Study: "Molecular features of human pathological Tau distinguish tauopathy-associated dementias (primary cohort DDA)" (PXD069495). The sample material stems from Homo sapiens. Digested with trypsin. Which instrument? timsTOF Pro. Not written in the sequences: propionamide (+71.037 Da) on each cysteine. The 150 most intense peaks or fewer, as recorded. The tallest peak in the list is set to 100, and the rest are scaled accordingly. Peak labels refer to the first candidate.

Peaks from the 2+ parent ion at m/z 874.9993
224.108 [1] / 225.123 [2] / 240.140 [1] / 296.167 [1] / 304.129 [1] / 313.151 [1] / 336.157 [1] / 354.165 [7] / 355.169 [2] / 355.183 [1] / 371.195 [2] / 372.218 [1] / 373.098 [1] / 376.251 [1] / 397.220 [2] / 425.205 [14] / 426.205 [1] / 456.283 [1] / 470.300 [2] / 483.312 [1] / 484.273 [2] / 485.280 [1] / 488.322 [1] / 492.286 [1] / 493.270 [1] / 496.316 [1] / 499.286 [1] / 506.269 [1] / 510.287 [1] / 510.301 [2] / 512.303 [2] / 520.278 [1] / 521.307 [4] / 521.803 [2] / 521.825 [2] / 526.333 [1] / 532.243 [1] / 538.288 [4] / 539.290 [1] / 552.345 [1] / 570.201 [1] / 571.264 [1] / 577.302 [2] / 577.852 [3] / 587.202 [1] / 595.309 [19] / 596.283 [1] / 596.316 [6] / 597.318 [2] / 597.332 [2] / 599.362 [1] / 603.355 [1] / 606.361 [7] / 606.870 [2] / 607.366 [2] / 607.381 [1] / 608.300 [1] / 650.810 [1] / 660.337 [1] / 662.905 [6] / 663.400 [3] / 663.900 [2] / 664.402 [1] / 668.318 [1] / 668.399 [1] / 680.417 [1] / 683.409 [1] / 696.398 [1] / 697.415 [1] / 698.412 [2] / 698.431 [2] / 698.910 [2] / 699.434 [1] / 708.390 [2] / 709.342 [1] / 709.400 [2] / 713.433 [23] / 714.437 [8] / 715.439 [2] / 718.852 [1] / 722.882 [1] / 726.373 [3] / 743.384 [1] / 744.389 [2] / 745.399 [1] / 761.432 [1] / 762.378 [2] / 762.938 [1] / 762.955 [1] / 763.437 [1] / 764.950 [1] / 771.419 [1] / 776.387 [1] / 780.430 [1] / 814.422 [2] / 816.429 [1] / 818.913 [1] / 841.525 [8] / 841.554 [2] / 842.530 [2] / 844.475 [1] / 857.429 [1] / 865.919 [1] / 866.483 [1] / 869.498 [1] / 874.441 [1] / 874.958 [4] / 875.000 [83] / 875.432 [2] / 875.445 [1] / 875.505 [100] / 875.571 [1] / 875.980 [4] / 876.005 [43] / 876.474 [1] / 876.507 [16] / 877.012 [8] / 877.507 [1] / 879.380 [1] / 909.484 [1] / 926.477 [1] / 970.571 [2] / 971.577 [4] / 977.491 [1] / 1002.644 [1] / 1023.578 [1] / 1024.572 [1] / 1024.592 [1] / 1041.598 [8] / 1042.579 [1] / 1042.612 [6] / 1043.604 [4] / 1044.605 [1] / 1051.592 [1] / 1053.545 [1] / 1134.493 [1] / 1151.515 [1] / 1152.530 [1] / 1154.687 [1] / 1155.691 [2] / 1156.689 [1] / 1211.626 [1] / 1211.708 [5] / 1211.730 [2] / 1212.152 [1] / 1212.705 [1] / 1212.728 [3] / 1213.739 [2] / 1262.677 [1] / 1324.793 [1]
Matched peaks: 875.505 = precursor^2 iso1, 875.000 = precursor^2, 876.005 = precursor^2 iso2, 713.433 = y6, 595.309 = b6, 876.507 = precursor^2 iso3, 425.205 = b4, 1041.598 = y9, 841.525 = y7, 714.437 = y6 iso1, 354.165 = b3, 606.361 = y11^2, 662.905 = y12^2, 596.316 = b6 iso1, 1211.708 = y11, 538.288 = b5, 521.307 = y9^2, 577.852 = y10^2, 970.571 = y8, 698.412 = y13^2, 371.195 = internal EALG, 708.390 = b7, 842.530 = y7 iso1, 355.169 = b3 iso1, 225.123 = b2, 698.910 = y13^2 iso1, 577.302 = b6-18, 597.318 = b6 iso2, 470.300 = y4-18, 512.303 = y9-18^2, 1155.691 = y10 iso1, 715.439 = y6 iso2, 1154.687 = y10, 763.437 = y14^2 iso1, 426.205 = b4 iso1, 488.322 = y4, 1156.689 = y10 iso2, 599.362 = y5-17, 866.483 = precursor-17^2, 1024.572 = y9-17, 696.398 = y6-17, 539.290 = b5 iso1, 336.157 = b3-18, 520.278 = b5-18, 762.938 = y14^2, 761.432 = b8-18, 1324.793 = y12, 1212.705 = y11 iso1, 1023.578 = y9-18
Rank 1: [Gln->pyro-Glu]-QLEALGLAEKPQLVTR (confidence 0.99)
Calculated monoisotopic mass: 1747.9832 Da; Cleavages seen: 10 of 15; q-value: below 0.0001; Species: Homo sapiens; Neutral mass: 1747.984 Da